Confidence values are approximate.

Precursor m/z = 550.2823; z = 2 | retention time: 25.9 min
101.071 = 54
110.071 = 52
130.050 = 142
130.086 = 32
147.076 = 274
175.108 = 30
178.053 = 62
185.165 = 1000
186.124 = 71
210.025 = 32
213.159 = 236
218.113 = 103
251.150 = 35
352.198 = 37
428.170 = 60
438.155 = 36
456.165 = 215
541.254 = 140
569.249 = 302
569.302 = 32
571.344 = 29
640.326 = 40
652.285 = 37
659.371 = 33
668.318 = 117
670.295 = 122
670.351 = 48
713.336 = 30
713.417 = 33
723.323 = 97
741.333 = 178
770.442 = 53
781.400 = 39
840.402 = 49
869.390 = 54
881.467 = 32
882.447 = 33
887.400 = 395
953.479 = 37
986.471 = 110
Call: IVGC[Carbamidomethyl]THITAQ, very strong
PTMs: carbamidomethylation on C4
Calculated mass: 1098.5492 Da
Matched intensity: 68%
Bond coverage: 8 of 9
Precursor neutral mass: 1098.550 Da
Peptide ends: one end was not made by the enzyme
Residues whose order the peaks leave open: G3-C4
Peak assignments:
185.165,a2
887.400,y8
147.076,y1
213.159,b2
456.165,int(GC[Carbamidomethyl]TH)
130.050,y1-NH3
668.318,b6
986.471,y9
218.113,y2
101.071,Imm-Q
869.390,y8-H2O
110.071,Imm-H
670.351,y6
640.326,a6
781.400,b7
953.479,b9
352.198,int(THI)
251.150,int(HI)
882.447,b8
569.302,y5

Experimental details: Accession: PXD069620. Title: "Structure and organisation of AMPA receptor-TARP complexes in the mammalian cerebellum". The sample was obtained from Sus scrofa domesticus. Sample conditions: material: cerebellar synaptosome AMPA receptor complexes; treatment: GluA4 nanobody (Nb74) pull-down. Proteolysis: trypsin. The spectra come from Q Exactive Plus, and fragmentation was by HCD.